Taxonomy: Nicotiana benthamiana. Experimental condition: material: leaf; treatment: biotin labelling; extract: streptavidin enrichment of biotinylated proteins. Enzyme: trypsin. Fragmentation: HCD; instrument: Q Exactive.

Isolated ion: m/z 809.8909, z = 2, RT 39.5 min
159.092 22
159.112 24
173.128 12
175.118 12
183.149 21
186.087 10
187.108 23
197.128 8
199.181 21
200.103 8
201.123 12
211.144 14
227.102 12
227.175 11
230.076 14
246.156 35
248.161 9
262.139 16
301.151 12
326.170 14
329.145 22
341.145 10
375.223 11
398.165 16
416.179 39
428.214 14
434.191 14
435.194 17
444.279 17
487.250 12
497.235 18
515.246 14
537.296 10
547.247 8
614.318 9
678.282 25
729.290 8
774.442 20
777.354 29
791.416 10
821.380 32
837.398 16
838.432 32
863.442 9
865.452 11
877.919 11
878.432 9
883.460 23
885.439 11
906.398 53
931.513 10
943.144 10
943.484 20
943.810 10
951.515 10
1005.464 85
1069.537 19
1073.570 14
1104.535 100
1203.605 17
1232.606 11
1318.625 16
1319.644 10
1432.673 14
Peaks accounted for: 159.112 a2 | 175.118 y1 | 187.108 b2 | 230.076 internal ND | 246.156 y2 | 301.151 b3 | 329.145 internal VND | 398.165 b4-H2O | 416.179 b4 | 428.214 internal VNDV | 487.250 a5 | 497.235 b5-H2O | 515.246 b5 | 547.247 y5 | 614.318 b6 | 678.282 y6 | 777.354 y7 | 906.398 y8 | 1005.464 y9 | 1104.535 y10 | 1203.605 y11 | 1318.625 y12 | 1432.673 y13
Sequence: SVNDVVVEVMEGDAR, probability 99%
Modifications: none
Elemental formula: C66H111N19O26S
Precursor mass error: +0.3 ppm
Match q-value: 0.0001
Order not fixed by the main ion series: S1-V2, E11-D13